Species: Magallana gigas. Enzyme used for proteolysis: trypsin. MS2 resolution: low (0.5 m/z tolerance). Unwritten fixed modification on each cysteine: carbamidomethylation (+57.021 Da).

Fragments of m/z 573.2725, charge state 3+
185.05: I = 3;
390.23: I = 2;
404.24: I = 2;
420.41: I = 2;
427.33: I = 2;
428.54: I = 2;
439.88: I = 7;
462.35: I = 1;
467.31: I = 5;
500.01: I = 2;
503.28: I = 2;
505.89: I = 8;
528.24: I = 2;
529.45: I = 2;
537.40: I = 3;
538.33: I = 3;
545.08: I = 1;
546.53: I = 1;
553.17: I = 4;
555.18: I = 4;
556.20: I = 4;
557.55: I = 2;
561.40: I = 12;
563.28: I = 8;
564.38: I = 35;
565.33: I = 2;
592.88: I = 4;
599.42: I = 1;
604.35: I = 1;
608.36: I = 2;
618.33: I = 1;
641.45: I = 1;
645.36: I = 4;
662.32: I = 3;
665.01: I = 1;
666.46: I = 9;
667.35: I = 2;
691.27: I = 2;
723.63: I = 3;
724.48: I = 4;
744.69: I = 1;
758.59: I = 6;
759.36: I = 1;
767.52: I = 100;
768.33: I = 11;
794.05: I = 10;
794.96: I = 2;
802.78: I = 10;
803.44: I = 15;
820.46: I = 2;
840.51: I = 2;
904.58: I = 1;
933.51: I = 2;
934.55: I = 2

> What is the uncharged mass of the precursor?
1716.796 Da [(m/z − 1.00728) × 3].

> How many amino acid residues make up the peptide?
17 amino acid residues.

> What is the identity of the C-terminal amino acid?
K = lysine.

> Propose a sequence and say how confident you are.
IASDFADHSEAALAGDK [firm, 99%]

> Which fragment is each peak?
390.23: y4, 645.36: y7, 557.55: y11^2+, 592.88: y12^2+, 666.46: y13^2+, 767.52: y15^2+, 802.78: y16^2+, 185.05: b2, 537.40: b10^2+, 794.05: y16-H2O^2+, 528.24: b10-H2O^2+

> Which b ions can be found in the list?
b2 and b10.